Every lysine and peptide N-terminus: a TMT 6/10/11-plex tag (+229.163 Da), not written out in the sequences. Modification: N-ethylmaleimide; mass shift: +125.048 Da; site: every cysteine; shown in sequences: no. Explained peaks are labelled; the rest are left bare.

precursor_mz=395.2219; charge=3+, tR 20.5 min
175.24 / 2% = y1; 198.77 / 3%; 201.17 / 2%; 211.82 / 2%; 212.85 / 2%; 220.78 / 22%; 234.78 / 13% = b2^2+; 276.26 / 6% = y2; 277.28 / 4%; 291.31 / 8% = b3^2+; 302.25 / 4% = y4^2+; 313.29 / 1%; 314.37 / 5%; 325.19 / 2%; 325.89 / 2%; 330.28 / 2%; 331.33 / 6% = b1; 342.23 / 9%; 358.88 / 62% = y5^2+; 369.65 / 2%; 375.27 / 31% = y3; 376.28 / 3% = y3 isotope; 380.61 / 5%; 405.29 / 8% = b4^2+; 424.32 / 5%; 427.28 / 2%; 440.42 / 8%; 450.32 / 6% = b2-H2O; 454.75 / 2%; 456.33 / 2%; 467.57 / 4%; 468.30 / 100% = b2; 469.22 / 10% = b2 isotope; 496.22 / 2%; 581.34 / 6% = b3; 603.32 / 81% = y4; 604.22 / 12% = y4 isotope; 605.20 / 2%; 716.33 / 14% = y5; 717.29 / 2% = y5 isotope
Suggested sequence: THICVTR (prob. 0.99)
PTMs: only the fixed ones
Chemical formula: C48[13C]4H87N14[15N]O14S
Calculated mass: 1182.6382 Da
Error: +4.8 ppm
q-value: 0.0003
Neutral mass: 1182.644 Da
Order not shown by the fragments: none

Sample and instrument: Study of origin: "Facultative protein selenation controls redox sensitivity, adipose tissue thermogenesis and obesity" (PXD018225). Sample source (organism): Mus musculus. The proteins were cleaved with trypsin. Acquisition: CID on LTQ Orbitrap Velos. MS2 resolution: low (0.5 m/z tolerance).